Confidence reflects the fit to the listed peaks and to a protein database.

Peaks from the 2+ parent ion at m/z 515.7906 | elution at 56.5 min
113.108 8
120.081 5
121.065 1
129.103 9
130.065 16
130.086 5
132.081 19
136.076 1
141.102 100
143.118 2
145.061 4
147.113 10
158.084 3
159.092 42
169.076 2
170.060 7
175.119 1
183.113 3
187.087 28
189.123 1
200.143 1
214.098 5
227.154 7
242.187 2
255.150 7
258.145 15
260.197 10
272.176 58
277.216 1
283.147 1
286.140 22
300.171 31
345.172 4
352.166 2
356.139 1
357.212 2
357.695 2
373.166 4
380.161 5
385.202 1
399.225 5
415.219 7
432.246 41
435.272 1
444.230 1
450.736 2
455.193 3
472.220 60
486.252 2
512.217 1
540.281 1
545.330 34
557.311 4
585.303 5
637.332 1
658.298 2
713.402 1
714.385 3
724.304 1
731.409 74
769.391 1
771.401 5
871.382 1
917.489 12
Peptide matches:
1) LWWLD[+57.0215]LK, probability 90%
Formula: C52H75N11O11; Mass error: +1.8 ppm; Share of listed intensity explained: 64%; Bonds covered: 6 of 6; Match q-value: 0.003; Protein match: Hemopexin (HPX, P02790); Taxon: Homo sapiens; Precursor neutral mass: 1029.567 Da
Peak labels: 129.103 = y1-H2O, 130.086 = y1-NH3, 147.113 = y1, 159.092 = W immonium, 242.187 = y2-H2O, 258.145 = internal LD[+57.0215]-CO, 260.197 = y2, 272.176 = a2, 286.140 = internal LD[+57.0215], 300.171 = b2, 345.172 = internal WW-CO, 357.695 = y5-NH3 2+, 373.166 = internal WW, 399.225 = internal LD[+57.0215]L, 415.219 = y3-NH3, 432.246 = y3, 450.736 = y6-NH3 2+, 472.220 = internal WLD[+57.0215], 486.252 = b3, 545.330 = y4, 585.303 = internal WLD[+57.0215]L, 658.298 = internal WWLD[+57.0215], 713.402 = y5-H2O, 714.385 = y5-NH3, 731.409 = y5, 917.489 = y6

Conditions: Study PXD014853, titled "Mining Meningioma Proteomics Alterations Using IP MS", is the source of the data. The specimen is from Homo sapiens. Interaction partners of Annexin A2 (ANXA2) were sought in meningioma brain tumor tissue by immunoprecipitation with an ANXA2-specific antibody followed by LC-MS/MS. This belongs to a larger proteomics study of meningioma grades versus non-tumor controls. The peptides result from digestion with trypsin. Spectra were acquired by HCD fragmentation; the instrument was Q Exactive.